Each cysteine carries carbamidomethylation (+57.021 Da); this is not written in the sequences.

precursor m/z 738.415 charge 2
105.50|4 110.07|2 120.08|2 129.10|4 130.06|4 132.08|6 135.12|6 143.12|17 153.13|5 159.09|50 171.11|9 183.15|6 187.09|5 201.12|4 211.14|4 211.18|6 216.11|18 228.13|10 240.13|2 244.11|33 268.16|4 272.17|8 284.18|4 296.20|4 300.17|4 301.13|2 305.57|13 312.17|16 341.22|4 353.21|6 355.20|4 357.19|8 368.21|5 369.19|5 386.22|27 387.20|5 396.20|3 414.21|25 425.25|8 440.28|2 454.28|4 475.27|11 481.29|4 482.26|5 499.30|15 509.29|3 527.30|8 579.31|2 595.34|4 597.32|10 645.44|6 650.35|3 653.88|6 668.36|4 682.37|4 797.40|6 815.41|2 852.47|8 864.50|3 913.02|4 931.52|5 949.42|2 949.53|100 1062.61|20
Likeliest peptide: GIGWLPLGSLEAEK(+6.02) (very strong, 99%)
Modifications: a heavy SILAC label on K14
Theoretical neutral mass: 1474.8127 Da
Bond coverage: 10 of 13
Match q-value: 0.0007
Source protein: Nebulin (Neb, A0A571BF58)
Protein positions: 1929-1942
Species: Mus musculus
Interpreted peaks: 135.12 = y1-H2O, 143.12 = a2, 153.13 = y1, 159.09 = immonium W, 171.11 = b2, 183.15 = int(LP-CO), 201.12 = int(SL), 211.14 = int(LP), 216.11 = int(GW-CO), 228.13 = b3, 244.11 = int(GW), 268.16 = int(PLG), 272.17 = int(WL-CO), 300.17 = int(WL), 353.21 = y3, 355.20 = int(PLGS), 357.19 = int(IGW), 386.22 = a4, 396.20 = b4-H2O, 414.21 = b4, 475.27 = y9++, 482.26 = y4, 499.30 = a5, 509.29 = b5-H2O, 527.30 = b5, 595.34 = y5, 597.32 = int(PLGSLE), 682.37 = y6, 852.47 = y8, 931.52 = y9-H2O, 949.53 = y9, 1062.61 = y10

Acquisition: Origin (species): Mus musculus. Recorded for this sample: treatment: pulsed SILAC heavy lysine diet. Proteins were digested with trypsin. MS2 fragmentation method: HCD.